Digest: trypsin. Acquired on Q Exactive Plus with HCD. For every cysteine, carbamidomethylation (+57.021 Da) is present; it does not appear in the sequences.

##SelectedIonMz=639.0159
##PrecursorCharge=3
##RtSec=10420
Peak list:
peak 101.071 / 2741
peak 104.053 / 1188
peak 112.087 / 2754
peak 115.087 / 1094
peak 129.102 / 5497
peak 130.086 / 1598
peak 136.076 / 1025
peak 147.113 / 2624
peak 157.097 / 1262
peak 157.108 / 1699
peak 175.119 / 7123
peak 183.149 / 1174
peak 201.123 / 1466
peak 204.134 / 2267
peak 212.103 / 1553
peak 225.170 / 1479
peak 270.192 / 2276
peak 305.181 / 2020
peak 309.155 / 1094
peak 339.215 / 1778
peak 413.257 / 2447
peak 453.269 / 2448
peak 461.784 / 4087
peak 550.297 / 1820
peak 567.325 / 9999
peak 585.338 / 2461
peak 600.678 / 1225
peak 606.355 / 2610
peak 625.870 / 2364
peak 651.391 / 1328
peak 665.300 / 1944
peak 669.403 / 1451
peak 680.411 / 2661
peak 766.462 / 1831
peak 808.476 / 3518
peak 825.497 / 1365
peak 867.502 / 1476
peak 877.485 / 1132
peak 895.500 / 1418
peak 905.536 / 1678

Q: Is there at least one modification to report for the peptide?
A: Yes, report phosphorylation on S3.

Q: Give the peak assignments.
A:
b5-H3PO4: 567.33
y1: 175.12
y8²⁺: 461.78
b7-H3PO4: 808.48
imm. R-NH3: 112.09
imm. Q: 101.07
b6-H3PO4: 680.41
parent-H3PO4³⁺: 606.36
y8-NH3²⁺: 453.27
y7²⁺: 413.26
y11²⁺: 625.87
b2: 270.19
b5: 665.30
b3-H3PO4: 339.22
y1-H2O: 157.11
y8-NH3: 905.54
internal PN: 212.10
b8-H3PO4: 895.50
y7: 825.50
internal PNIGLR: 651.39
internal PPN: 309.16

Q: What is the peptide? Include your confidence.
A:
* RLS[Phospho]LDIQSPPNIGLRR: 99%

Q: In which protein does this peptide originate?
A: Bromodomain and WD repeat-containing protein 1 (BRWD1, Q9NSI6), residues 694 to 709.